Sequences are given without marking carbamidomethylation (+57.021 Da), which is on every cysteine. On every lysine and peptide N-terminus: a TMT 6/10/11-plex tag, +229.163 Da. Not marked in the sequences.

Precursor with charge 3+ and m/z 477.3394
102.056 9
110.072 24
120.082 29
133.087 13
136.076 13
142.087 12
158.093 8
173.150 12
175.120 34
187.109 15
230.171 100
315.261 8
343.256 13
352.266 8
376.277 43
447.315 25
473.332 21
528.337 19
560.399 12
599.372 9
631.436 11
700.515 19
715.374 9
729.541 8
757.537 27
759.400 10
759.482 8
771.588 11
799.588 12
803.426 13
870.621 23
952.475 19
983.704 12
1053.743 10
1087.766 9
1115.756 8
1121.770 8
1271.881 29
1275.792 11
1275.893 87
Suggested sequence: LKVAIAK (near certain)
Mass error: -2.6 ppm | Cleavages seen: 6 of 6 | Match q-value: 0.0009 | Measured neutral mass: 1428.996 Da
Interpreted peaks: 230.171 (whole tag), 376.277 (y1), 447.315 (y2), 870.621 (b4), 700.515 (b2), 343.256 (b1), 560.399 (y3), 799.588 (b3), 983.704 (b5), 771.588 (a3), 631.436 (y4), 1087.766 (y6), 315.261 (a1)

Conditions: The sample is from Cupriavidus necator H16. Experimental condition: strain: H16; material: cells. Proteins were subjected to digestion with trypsin. Instrument | Q Exactive. Note that fragments of known charge are reported as if singly charged.